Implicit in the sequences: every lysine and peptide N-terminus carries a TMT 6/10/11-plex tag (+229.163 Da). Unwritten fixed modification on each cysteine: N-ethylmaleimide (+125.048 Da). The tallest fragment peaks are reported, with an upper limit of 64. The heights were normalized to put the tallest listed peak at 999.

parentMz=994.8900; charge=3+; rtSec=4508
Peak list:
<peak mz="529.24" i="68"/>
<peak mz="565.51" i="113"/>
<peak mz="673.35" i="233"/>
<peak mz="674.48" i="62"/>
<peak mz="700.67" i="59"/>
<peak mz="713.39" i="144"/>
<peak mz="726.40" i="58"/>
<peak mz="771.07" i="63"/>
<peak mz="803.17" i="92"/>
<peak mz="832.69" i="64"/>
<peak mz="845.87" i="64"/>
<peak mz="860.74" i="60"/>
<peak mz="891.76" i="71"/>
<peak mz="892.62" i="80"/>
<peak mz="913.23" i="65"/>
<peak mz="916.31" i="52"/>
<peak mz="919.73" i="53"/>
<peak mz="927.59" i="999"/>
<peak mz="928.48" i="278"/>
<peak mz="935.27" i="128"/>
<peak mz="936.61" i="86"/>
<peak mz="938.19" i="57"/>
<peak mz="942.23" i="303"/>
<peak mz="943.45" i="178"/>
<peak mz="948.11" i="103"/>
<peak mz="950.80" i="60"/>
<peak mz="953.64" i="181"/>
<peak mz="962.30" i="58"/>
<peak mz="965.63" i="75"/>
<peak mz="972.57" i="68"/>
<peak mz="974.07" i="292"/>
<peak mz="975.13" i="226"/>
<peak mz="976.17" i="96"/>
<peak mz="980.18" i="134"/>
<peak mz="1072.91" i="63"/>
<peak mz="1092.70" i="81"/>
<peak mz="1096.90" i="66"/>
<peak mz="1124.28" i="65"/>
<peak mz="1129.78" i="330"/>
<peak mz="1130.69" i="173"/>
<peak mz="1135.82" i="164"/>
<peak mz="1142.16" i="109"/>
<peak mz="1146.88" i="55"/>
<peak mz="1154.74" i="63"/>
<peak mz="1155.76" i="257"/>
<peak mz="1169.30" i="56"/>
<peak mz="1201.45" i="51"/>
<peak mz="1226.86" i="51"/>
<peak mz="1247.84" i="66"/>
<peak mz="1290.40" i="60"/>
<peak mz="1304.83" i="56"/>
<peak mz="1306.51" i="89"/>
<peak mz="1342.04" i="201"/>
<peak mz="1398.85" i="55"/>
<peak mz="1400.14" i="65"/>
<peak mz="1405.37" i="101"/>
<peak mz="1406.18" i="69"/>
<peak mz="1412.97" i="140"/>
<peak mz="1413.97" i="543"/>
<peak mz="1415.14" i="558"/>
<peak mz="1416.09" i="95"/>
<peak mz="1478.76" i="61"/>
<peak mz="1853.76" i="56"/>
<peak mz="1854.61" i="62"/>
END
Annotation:
673.35,y(4)
1129.78,y(6)
565.51,y(6)²⁺
1398.85,y(9)
1135.82,y(16)²⁺
1342.04,y(19)²⁺
529.24,b(2)
713.39,b(4)
1853.76,b(14)
927.59,b(14)²⁺
1155.76,b(16)²⁺
803.17,b(17)³⁺
1247.84,b(18)²⁺
1226.86,y(7)-H2O
674.48,y(4) isotope
1130.69,y(6) isotope
1854.61,b(14) isotope
Suggested sequence: ACALSIAESCRPGDKVPSIK (99%)
Mods: only the fixed ones | Formula: C122[13C]12H223N30[15N]3O38S2 | Precursor error: +6.5 ppm | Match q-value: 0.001 | From protein: Succinate dehydrogenase [ubiquinone] flavoprotein subunit, mitochondrial (Sdha, Q8K2B3) | Organism: Mus musculus | Order not shown by the fragments: A3-L4, S5-R11, P12-D14, K15-V16, I19-K20

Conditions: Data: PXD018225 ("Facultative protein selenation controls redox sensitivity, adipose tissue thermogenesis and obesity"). The specimen is from Mus musculus. Protein cleavage by trypsin. MS2 spectra: CID, acquired on LTQ Orbitrap Velos. Low-resolution MS/MS; allow 0.5 m/z on fragment masses.